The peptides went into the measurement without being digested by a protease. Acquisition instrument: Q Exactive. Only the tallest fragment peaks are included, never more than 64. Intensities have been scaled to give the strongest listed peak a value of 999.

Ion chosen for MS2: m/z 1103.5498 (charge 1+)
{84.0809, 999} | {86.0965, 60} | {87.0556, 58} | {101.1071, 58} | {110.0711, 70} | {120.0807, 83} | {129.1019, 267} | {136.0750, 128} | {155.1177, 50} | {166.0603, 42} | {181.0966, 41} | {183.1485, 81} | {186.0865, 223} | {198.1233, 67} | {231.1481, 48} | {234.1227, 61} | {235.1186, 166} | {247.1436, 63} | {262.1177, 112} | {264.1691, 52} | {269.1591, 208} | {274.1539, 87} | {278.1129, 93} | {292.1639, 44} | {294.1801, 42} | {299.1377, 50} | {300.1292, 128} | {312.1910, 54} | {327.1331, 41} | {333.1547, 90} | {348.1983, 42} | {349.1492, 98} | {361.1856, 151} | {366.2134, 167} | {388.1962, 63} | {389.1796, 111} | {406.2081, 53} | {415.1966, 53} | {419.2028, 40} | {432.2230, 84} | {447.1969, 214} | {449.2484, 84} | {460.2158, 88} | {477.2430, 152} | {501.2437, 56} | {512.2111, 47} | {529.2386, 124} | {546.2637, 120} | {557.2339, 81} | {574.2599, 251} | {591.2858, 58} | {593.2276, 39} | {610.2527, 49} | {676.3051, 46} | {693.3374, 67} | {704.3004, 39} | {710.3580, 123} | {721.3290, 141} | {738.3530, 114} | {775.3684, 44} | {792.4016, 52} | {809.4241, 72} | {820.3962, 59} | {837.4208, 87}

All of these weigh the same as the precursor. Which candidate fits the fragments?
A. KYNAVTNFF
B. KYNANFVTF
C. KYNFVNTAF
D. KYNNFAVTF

Chosen: B (KYNANFVTF). Matched b and y ions: 3 for A, 6 for B, 2 for C and 4 for D.

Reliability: 99%
Peak annotations: K-NH3 immonium (84.0809) | N immonium (87.0556) | a1 (101.1071) | F immonium (120.0807) | Y immonium (136.0750) | a2 (264.1691) | b2 (292.1639) | internal-NAN (300.1292) | internal-ANF (333.1547) | internal-YNA (349.1492) | internal-NFV (361.1856) | b3 (406.2081) | internal-ANFV (432.2230) | internal-NANF (447.1969) | a4 (449.2484) | b4-NH3 (460.2158) | b4 (477.2430) | b5-NH3 (574.2599) | b5 (591.2858) | a6 (710.3580) | b6-NH3 (721.3290) | b6 (738.3530) | a7 (809.4241) | b7-NH3 (820.3962) | b7 (837.4208)